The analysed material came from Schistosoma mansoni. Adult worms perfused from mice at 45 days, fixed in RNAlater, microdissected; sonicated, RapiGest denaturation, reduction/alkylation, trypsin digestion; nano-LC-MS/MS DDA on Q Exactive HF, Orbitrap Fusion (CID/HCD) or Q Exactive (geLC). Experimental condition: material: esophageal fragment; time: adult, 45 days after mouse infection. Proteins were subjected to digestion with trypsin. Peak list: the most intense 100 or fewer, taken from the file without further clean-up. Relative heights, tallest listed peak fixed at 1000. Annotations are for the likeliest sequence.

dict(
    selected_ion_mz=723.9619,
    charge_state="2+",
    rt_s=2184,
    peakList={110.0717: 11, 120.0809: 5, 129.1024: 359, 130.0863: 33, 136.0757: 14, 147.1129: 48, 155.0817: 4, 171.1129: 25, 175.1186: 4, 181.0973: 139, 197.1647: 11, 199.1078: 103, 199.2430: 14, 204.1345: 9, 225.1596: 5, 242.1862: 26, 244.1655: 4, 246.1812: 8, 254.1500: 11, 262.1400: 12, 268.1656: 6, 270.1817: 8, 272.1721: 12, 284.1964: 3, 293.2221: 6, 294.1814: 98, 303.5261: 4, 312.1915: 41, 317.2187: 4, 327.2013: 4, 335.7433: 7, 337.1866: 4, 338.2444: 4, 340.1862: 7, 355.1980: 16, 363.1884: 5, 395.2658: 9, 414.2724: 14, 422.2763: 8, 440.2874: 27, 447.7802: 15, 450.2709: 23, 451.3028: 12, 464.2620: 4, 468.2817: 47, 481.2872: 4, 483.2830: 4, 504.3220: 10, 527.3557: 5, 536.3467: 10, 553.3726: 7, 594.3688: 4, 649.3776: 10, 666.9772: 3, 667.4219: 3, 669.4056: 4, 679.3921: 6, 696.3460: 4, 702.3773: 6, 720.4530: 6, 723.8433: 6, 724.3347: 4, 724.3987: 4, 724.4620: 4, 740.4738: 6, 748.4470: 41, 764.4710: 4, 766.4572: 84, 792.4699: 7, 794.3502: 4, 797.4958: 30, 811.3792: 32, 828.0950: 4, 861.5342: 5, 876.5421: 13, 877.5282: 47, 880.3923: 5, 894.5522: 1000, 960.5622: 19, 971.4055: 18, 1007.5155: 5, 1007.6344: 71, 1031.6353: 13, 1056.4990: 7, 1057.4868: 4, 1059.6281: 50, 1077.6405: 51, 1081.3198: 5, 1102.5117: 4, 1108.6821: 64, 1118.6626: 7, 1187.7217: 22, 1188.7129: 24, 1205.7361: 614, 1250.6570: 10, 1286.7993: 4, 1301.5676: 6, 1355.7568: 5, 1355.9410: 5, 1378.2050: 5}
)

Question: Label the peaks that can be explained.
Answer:
129.1024: y1-H2O
130.0863: y1-NH3
147.1129: y1
155.0817: PG internal
171.1129: AV internal
181.0973: PT-H2O internal
199.1078: PT internal
225.1596: b2-NH3
242.1862: b2
246.1812: y2
268.1656: IPG internal
294.1814: PTI-H2O internal
312.1915: PTI internal
317.2187: y3
327.2013: KPT internal
414.2724: y4
422.2763: b4-H2O
440.2874: b4
447.7802: y9++
481.2872: PGGRL internal
504.3220: y10++
527.3557: y5
536.3467: b5-NH3
553.3726: b5
594.3688: y12-H2O++
667.4219: y13++
740.4738: y7
764.4710: b8
797.4958: y8
877.5282: y9-NH3
894.5522: y9
1007.6344: y10
1108.6821: y11
1187.7217: y12-H2O
1188.7129: y12-NH3
1205.7361: y12

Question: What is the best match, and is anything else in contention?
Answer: IKPTIPGGRLPAVK
Match probability: 99%

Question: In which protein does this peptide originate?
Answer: Glutathione S-transferase class-mu 28 kDa isozyme (GST28, P09792), residues 44 to 57; it is shared, with other genes numbering 2.